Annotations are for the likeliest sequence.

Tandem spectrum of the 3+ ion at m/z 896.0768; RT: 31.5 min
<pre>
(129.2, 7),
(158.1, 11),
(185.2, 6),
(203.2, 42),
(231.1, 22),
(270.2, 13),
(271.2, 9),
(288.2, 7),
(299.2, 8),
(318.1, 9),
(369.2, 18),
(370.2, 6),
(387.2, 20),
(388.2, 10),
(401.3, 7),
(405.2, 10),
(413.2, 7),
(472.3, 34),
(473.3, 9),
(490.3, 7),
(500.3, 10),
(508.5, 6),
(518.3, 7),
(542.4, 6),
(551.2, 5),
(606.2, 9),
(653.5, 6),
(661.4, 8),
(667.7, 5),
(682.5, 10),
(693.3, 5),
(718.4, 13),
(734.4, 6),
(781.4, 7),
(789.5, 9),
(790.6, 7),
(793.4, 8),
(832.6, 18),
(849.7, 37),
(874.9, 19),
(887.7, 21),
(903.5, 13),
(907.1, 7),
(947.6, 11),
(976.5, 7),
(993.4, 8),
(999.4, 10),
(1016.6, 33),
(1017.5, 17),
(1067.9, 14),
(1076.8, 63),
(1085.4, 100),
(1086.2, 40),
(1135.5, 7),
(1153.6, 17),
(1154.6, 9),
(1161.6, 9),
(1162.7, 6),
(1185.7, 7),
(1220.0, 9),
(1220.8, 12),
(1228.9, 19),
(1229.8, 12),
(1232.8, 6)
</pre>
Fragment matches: 203.2: a2+ | 231.1: b2+ | 318.1: b3+ | 387.2: b4-H2O+ | 405.2: b4+ | 490.3: a5+ | 500.3: b5-H2O+ | 518.3: b5+ | 606.2: y6+ | 734.4: y7+ | 849.7: y16++ | 907.1: y17++ | 993.4: y19++ | 999.4: y10-NH3+ | 1016.6: y10+ | 1017.5: y10+ isotope | 1085.4: y21++ | 1228.9: y24++
Proposed sequence: MVSSLPSTADPSHQTMPANKQNGSSN
Match probability: 90%
Next best: none close
PTMs: none | Formula: C108H176N34O42S2 | Calculated mass: 2685.2123 Da | Bond coverage: 10 of 25 | Protein: SPATS2-like protein (SPATS2L, Q9NUQ6) | Protein positions: 407-432 | Taxon: Homo sapiens | Peptide ends: one end was not made by the enzyme | Residues whose order the peaks leave open: M1-V2, P6-S7, T8-A9, P11-M16, P17-N19, Q21-N26

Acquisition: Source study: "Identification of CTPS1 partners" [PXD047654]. Sample: Homo sapiens. The study asks which proteins associate with the CTP synthetase CTPS1. GFP-tagged CTPS1 or GFP alone was stably expressed in CTPS1-knockout HEK293T cells and pulled down with anti-GFP beads for interactor identification by LC-MS/MS, with four independent samples per bait. Sample details: strain: HEK293T; material: cells; extract: GFP-Trap immunoprecipitate, on-bead tryptic digest. enzyme=trypsin. The instrument was Orbitrap Fusion, and the fragmentation method was HCD. The fragment scans are low resolution (about ±0.5 m/z).